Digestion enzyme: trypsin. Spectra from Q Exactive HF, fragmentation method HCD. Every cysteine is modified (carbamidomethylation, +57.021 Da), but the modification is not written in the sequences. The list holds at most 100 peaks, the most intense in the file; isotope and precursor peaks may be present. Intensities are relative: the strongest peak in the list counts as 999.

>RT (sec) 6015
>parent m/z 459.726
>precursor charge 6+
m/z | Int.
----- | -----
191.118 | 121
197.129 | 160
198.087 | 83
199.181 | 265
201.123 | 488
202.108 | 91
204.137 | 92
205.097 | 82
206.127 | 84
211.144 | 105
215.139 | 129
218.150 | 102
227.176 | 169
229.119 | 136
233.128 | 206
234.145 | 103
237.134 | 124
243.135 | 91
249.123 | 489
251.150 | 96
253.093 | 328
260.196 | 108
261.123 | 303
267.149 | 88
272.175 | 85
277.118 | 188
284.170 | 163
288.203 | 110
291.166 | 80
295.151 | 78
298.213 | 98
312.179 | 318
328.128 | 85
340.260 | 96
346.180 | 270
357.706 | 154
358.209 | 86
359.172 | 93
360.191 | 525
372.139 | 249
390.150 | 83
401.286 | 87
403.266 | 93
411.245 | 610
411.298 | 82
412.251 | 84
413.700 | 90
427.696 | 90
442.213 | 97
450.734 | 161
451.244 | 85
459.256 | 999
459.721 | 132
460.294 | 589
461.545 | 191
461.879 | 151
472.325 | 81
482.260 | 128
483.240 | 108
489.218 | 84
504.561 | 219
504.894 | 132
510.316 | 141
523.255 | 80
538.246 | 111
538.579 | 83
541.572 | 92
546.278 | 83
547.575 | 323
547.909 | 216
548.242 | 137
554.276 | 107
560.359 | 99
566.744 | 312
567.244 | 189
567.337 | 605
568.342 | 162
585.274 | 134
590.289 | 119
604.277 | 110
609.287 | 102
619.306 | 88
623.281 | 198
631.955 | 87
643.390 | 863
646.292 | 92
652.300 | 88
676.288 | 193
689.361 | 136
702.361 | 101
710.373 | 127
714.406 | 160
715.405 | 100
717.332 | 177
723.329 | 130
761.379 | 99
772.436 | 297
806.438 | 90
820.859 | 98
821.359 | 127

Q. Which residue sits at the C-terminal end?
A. Arginine, symbol R.

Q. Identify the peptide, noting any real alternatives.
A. HDHVLDHYDIHEELGTGAFGVVHR (0.99)

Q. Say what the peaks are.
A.
y(3)(2+): 206.127
b(2): 253.093
y(5)(2+): 284.170
y(2)-NH3: 295.151
y(2): 312.179
y(6)(2+): 357.706
y(6)(2+)+i: 358.209
b(6)(2+): 359.172
b(3)-H2O: 372.139
b(3): 390.150
y(3): 411.245
y(3)+i: 412.251
b(7)(2+): 427.696
b(11)(3+): 461.545
b(11)(3+)+i: 461.879
b(4): 489.218
b(12)(3+): 504.561
b(12)(3+)+i: 504.894
y(4): 510.316
b(13)(3+): 547.575
b(13)(3+)+i: 547.909
b(13)(3+)+2i: 548.242
b(9)(2+): 566.744
b(9)(2+)+i: 567.244
y(5): 567.337
y(5)+i: 568.342
b(14)(3+): 585.274
b(15)(3+): 604.277
b(10)(2+): 623.281
y(6): 714.406
y(6)+i: 715.405
b(6): 717.332
b(13)(2+): 820.859
b(13)(2+)+i: 821.359

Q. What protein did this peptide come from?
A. Twitchin (unc-22, Q23551, Caenorhabditis elegans), residues 6254 to 6277.